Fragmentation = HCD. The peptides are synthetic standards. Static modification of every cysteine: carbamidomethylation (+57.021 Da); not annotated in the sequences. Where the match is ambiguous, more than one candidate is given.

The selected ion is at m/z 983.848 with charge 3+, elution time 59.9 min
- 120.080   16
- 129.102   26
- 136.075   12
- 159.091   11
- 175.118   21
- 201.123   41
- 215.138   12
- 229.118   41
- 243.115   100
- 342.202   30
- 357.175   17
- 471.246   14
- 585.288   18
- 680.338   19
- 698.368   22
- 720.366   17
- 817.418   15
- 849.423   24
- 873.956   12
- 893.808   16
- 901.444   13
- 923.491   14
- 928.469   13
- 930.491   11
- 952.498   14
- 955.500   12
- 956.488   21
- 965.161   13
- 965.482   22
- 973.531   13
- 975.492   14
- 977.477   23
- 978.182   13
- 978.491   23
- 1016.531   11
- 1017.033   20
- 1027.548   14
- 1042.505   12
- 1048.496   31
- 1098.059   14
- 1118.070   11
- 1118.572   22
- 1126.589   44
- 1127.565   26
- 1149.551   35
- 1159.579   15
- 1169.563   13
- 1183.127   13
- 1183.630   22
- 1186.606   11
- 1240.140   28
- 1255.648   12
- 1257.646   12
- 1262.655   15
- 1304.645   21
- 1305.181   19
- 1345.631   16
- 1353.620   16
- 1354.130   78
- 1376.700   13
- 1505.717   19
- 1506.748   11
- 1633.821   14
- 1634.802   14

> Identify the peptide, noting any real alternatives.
{"DLLENLGYSVVIKENLTAQEMETALR": "confident"}

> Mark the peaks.
m/z 175.118: y(1)
m/z 720.366: y(6)
m/z 849.423: y(7)
m/z 977.477: y(8)
m/z 1048.496: y(9)
m/z 1149.551: y(10)
m/z 1262.655: y(11)
m/z 1376.700: y(12)
m/z 1505.717: y(13)
m/z 1633.821: y(14)
m/z 817.418: y(14)^2
m/z 873.956: y(15)^2
m/z 923.491: y(16)^2
m/z 1016.531: y(18)^2
m/z 1098.059: y(19)^2
m/z 1126.589: y(20)^2
m/z 1183.127: y(21)^2
m/z 1240.140: y(22)^2
m/z 1304.645: y(23)^2
m/z 229.118: b(2)
m/z 342.202: b(3)
m/z 471.246: b(4)
m/z 585.288: b(5)
m/z 698.368: b(6)
m/z 680.338: y(12)-NH3^2
m/z 1118.070: y(20)-NH3^2
m/z 901.444: b(8)-NH3
m/z 1186.606: b(11)-NH3
m/z 201.123: a(2)
m/z 978.182: prec-NH3^3
m/z 215.138: int. LT
m/z 357.175: int. LEN
m/z 136.075: imm(Y)
m/z 1017.033: y(18)^2 13C
m/z 1118.572: y(20)-NH3^2 13C
m/z 1183.630: y(21)^2 13C

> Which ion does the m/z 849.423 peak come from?
Ion y(7) is the peak at m/z 849.423: the last 7 residues (EMETALR), charge 1+.

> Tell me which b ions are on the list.
b2, b3, b4, b5 and b6.

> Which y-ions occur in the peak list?
y1, y6, y7, y8, y9, y10, y11, y12, y13, y14, y15, y16, y18, y19, y20, y21, y22 and y23.